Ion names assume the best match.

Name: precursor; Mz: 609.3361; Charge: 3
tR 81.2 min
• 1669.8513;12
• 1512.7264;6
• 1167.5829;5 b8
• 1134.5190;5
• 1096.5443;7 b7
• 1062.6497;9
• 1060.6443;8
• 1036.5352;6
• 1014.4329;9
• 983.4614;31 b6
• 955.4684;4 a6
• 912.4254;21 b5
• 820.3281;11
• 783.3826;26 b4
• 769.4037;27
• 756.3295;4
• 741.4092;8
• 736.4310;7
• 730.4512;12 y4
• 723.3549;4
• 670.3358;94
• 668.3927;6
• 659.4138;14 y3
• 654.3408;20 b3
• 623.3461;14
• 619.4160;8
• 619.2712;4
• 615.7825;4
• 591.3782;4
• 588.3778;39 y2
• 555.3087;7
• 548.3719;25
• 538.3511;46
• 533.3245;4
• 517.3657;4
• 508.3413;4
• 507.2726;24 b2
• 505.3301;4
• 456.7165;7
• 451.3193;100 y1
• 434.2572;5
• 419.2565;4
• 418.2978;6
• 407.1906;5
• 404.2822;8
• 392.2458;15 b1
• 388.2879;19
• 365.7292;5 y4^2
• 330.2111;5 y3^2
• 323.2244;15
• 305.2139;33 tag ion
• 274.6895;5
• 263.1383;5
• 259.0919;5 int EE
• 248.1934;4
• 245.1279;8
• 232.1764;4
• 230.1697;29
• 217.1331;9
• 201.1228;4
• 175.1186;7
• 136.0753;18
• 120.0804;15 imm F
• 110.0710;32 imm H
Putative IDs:
  [TMTpro]-SN[Deamidated]FEEALAAHK[TMTpro] [99%]
Chemical formula: C69[13C]14H130N16[15N]4O25
Precursor mass error: -0.1 ppm
Intensity explained: 45%
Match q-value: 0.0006
Organism: Mus musculus
Neutral mass: 1824.986 Da
Order not shown by the fragments: none

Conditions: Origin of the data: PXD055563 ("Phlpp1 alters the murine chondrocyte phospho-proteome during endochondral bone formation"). organism=Mus musculus. Experimental condition: material: chondrocytes; extract: total protein (unenriched); fraction: 12. The enzyme used for digestion was trypsin. These spectra were measured on Orbitrap Fusion Lumos.